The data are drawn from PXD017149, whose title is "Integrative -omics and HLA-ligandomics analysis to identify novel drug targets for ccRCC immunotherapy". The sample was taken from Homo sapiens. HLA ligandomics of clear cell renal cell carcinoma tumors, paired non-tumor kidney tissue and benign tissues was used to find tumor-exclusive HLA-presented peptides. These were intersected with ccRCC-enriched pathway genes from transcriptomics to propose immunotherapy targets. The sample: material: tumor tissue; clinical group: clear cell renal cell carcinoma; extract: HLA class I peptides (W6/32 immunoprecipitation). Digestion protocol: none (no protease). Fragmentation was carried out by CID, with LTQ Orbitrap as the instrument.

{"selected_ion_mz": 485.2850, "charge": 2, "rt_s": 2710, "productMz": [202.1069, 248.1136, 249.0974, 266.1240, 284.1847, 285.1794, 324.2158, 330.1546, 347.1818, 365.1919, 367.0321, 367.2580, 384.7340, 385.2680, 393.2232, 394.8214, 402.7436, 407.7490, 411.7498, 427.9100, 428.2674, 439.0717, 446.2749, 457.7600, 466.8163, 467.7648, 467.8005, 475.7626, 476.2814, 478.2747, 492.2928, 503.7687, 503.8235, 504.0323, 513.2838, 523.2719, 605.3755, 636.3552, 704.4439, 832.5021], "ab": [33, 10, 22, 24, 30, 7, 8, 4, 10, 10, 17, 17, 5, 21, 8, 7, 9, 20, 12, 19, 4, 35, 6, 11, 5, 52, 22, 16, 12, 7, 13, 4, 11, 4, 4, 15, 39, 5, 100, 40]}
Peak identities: y3 +ARF = 393.2232 | y4 +V = 492.2928 | y5 +I = 605.3755 | y6 +V = 704.4439 | y7 +Q = 832.5021 | b2 +HQ = 266.1240 | b3 +V = 365.1919 | b4 +I = 478.2747 | b7²⁺ +VAR = 402.7436 | b2-H2O = 248.1136 | b2-NH3 = 249.0974 | b3-H2O = 347.1818 | p-H2O²⁺ = 476.2814
ID: HQVIVARF (99%)
Calculated monoisotopic mass: 968.5556 Da
Precursor mass error: -0.1 ppm
Explained intensity: 44%
Precursor neutral mass: 968.555 Da
Order taken from the database: A6-R7